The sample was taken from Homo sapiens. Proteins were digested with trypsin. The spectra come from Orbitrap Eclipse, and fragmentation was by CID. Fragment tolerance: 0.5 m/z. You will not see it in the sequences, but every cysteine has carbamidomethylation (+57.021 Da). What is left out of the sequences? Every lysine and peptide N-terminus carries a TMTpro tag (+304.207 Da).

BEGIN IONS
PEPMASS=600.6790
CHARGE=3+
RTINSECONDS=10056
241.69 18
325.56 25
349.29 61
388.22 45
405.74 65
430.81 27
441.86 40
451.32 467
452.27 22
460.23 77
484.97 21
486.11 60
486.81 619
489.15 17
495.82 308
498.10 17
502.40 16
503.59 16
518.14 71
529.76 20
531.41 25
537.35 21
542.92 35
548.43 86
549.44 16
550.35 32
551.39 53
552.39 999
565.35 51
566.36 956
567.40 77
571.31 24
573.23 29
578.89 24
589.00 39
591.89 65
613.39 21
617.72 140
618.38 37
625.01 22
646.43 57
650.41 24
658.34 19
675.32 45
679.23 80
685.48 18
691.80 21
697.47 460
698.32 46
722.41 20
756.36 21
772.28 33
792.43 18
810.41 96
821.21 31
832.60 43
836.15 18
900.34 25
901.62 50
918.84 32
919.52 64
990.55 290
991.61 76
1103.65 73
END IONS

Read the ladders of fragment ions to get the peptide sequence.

With m/z 600.6790 and charge 3+, the precursor has a neutral mass of 1799.015 Da.

y-ion series, C-terminus onward, starting at 19.018 (water plus a proton):
y1 451.32: +432.30 = K(+304.21)
y2 566.36: +115.04 = D
y3 697.47: +131.11 = M
y4 810.41: +112.94 = L/I
How far from the last y ion to MH+? 989.61 = a gap, left open

b series, reading in from the N-terminus, initial value a proton (1.007):
b2 531.41: +530.40 = a gap that may be E + P, or L/I + L/I, after taking off the terminal +304.21 (this step gives no order)
b3 646.43: +115.02 = D
b4 832.60: +186.17 = W
b5 919.52: +86.92 = S
b6 990.55: +71.03 = A
b7 1103.65: +113.10 = L/I
What is left from the last b ion to MH+ less water: 678.36 = a gap, left open

Result: [530.40]DWSALMDK, incomplete where a mass is shown. Any L could be I.

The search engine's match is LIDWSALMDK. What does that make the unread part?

The gap of 530.40 is (+304.21)-LI, calculated 530.375.
Peptide mass: 1799.015 Da (calculated).

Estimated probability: 99%
Annotation: 405.74: y4 2+, 451.32: y1, 452.27: y1 isotope, 460.23: b5 2+, 484.97: y6 2+, 486.81: b6-H2O 2+, 495.82: b6 2+, 531.41: b2, 548.43: y2-H2O, 549.44: y2-H2O isotope, 552.39: b7 2+, 566.36: y2, 567.40: y2 isotope, 617.72: b8 2+, 646.43: b3, 675.32: b9 2+, 679.23: y3-H2O, 691.80: y9 2+, 697.47: y3, 698.32: y3 isotope, 810.41: y4, 832.60: b4, 919.52: b5, 990.55: b6, 991.61: b6 isotope, 1103.65: b7